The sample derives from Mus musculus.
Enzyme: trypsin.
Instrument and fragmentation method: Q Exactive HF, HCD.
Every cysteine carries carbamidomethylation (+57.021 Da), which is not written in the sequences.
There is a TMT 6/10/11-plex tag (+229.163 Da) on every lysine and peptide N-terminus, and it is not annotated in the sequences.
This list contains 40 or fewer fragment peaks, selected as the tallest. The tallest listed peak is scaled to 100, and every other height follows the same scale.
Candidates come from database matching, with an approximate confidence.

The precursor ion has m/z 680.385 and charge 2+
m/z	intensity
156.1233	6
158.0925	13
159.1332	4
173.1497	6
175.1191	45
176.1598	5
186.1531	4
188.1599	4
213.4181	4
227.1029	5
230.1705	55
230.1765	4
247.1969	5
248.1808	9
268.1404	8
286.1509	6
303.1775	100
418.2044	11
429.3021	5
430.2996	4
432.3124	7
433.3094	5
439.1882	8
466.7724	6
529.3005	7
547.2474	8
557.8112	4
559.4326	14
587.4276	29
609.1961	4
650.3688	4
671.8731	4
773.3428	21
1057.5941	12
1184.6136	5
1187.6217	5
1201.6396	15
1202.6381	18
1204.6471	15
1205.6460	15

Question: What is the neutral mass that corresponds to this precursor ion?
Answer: Result 1358.755 Da; calc: (m/z − 1.00728) × 2.

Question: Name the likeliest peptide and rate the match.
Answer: KPEEDGAR (prob. 0.99)

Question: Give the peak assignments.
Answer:
- 158.0925: y(1)-NH3
- 175.1191: y(1)
- 227.1029: internal-PE
- 230.1705: tag ion
- 286.1509: y(3)-NH3
- 303.1775: y(3)
- 418.2044: y(4)
- 529.3005: b(5) 2+
- 547.2474: y(5)
- 557.8112: b(6) 2+
- 559.4326: a(1)
- 587.4276: b(1)
- 671.8731: p-NH3 2+
- 773.3428: y(7)
- 1057.5941: b(5)